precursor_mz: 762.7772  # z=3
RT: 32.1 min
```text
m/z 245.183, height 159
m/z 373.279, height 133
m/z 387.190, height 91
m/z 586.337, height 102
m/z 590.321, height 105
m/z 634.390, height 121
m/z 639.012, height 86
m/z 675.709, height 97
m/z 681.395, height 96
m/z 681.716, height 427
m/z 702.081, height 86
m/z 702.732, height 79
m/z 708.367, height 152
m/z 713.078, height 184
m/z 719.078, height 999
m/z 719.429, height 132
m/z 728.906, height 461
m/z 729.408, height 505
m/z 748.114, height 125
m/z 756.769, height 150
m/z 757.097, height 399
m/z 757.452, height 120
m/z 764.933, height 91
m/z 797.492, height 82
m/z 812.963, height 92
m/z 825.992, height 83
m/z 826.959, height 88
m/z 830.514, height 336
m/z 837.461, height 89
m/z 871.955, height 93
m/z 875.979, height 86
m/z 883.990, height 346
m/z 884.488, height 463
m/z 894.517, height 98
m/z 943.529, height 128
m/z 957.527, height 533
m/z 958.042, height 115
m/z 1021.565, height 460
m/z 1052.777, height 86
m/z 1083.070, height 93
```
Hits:
- ALSDLHAHKLRVDPVNFKLL: 90%
Modified residues: none; Theoretical neutral mass: 2285.3008 Da; Precursor mass error: +3.9 ppm; Order not shown by the fragments: A1-D4, L5-A7, H8-D13, P14-V15
Fragment ions: 245.183 = y2, 373.279 = y3, 387.190 = b4, 586.337 = internal-PVNFK, 634.390 = y5, 708.367 = b7, 728.906 = b13++, 729.408 = b13++ isotope, 756.769 = prec-H2O+++, 757.097 = prec-NH3+++, 826.959 = b15++, 830.514 = y7, 883.990 = b16++, 884.488 = b16++ isotope, 957.527 = b17++, 1021.565 = b18++

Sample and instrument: organism=Mus musculus. Sample details: material: kidney; extract: endogenous peptide extract. Digestion protocol: none (no protease). Instrument: timsTOF HT.